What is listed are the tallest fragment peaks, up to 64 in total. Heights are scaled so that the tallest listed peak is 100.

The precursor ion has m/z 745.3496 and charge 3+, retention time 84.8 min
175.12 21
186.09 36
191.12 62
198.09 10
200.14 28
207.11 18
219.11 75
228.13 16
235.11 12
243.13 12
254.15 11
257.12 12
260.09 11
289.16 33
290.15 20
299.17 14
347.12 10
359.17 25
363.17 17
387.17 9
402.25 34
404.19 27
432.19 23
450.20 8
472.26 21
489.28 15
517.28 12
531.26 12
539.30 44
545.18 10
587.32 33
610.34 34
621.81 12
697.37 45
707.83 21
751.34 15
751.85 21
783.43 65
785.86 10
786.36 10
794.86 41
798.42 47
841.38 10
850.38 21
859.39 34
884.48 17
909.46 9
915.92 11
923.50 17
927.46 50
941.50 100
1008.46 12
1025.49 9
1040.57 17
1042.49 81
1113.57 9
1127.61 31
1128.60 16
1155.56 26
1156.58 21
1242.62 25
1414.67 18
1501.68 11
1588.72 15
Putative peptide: FAANIESSGDSLDETSAHLNR
Conf.: confident, 99%
Molecular formula: C92H144N28O37
Monoisotopic mass: 2233.0247 Da
Precursor error: +1.0 ppm
Matched intensity: 67%
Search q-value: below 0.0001
Assignments:
175.12 21 y1
186.09 36 int AN
191.12 62 a2
198.09 10 unknown
200.14 28 int NI-CO
207.11 18 unknown
219.11 75 b2
228.13 16 int NI
235.11 12 unknown
243.13 12 int IE
254.15 11 unknown
257.12 12 int AAN
260.09 11 int SGD
289.16 33 y2
290.15 20 b3
299.17 14 int ANI
347.12 10 int SSGD
359.17 25 unknown
363.17 17 unknown
387.17 9 b4-NH3
402.25 34 y3
404.19 27 b4
432.19 23 unknown
450.20 8 unknown
472.26 21 unknown
489.28 15 a5
517.28 12 b5
531.26 12 unknown
539.30 44 y4
545.18 10 unknown
587.32 33 unknown
610.34 34 y5
621.81 12 y11 2+
697.37 45 y6
707.83 21 y13 2+
751.34 15 y14 2+
751.85 21 y14 2+ isotope
783.43 65 unknown
785.86 10 y15-H2O 2+
786.36 10 y15-NH3 2+
794.86 41 y15 2+
798.42 47 y7
841.38 10 unknown
850.38 21 y16-H2O 2+
859.39 34 y16 2+
884.48 17 unknown
909.46 9 y8-H2O
915.92 11 y17 2+
923.50 17 unknown
927.46 50 y8
941.50 100 unknown
1008.46 12 y19 2+
1025.49 9 unknown
1040.57 17 unknown
1042.49 81 y9
1113.57 9 unknown
1127.61 31 unknown
1128.60 16 unknown
1155.56 26 y10
1156.58 21 unknown
1242.62 25 y11
1414.67 18 y13
1501.68 11 y14
1588.72 15 y15

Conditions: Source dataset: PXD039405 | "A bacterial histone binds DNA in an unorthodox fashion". The sample: organism: Bdellovibrio bacteriovorus; material: cells; extract: whole cell extract; method: Q Exactive, HCD, 120 min gradient. Digestion protease: trypsin. These are HCD spectra.